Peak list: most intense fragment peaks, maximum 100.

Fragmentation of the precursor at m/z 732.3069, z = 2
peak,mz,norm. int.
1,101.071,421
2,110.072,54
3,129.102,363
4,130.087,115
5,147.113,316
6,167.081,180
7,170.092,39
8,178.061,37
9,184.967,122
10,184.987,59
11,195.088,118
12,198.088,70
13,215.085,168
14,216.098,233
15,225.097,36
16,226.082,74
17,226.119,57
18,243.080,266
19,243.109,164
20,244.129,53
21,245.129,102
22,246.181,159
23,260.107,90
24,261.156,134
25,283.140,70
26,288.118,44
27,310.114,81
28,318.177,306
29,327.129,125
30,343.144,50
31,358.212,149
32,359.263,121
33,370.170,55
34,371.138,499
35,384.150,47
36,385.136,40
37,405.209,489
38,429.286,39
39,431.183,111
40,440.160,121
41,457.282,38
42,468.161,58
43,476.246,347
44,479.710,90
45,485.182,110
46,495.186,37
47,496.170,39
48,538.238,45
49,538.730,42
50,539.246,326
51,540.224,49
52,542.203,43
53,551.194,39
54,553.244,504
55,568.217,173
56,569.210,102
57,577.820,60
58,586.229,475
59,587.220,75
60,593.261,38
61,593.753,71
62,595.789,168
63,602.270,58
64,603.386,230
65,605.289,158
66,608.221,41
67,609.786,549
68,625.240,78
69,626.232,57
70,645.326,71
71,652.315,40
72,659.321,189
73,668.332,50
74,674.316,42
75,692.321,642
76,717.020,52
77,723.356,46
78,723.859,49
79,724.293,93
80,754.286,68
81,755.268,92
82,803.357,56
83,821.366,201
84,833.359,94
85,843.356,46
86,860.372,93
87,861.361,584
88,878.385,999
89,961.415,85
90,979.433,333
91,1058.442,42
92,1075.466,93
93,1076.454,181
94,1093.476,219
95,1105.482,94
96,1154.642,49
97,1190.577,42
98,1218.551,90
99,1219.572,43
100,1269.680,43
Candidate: [-17.0265]-QMQNTGESEASGNK
Confidence: 0.99
PTMs: cyclisation to pyroglutamate on the N-terminus | Chemical formula: C56H90N18O26S | Error: -0.1 ppm | Protein: Interferon-induced protein with tetratricopeptide repeats 3 (IFIT3, O14879) | Position in protein: 291-304 | Organism: Homo sapiens | Stretches of unproven order: Q1-M2
Fragment assignments:
101.07: imm. Q
129.10: y1-H2O+
130.09: y1-NH3+
147.11: y1+
198.09: int NT-H2O
215.09: a2+
216.10: int NT
243.08: b2+
243.11: int QN
244.13: y2-NH3+
260.11: int MQ
261.16: y2+
288.12: int TGE
318.18: y3+
343.14: a3+
371.14: b3+
405.21: y4+
431.18: y9-NH3++
476.25: y5+
485.18: b4+
538.24: y11-H2O++
538.73: y11-NH3++
568.22: b5-H2O+
586.23: b5+
602.27: y12-H2O++
605.29: y6+
625.24: b6-H2O+
674.32: y7-H2O+
692.32: y7+
754.29: b7-H2O+
755.27: b7-NH3+
803.36: y8-H2O+
821.37: y8+
860.37: y9-H2O+
861.36: y9-NH3+
878.39: y9+
961.42: y10-H2O+
979.43: y10+
1075.47: y11-H2O+
1076.45: y11-NH3+
1093.48: y11+

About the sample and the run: The sample under study is from Homo sapiens. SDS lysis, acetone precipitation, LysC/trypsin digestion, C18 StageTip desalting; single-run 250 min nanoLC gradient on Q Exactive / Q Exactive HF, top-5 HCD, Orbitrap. Sample conditions: material: high-grade serous ovarian tumour tissue; clinical group: high-grade serous ovarian cancer. Protease: trypsin. The technique used to fragment the peptides was HCD.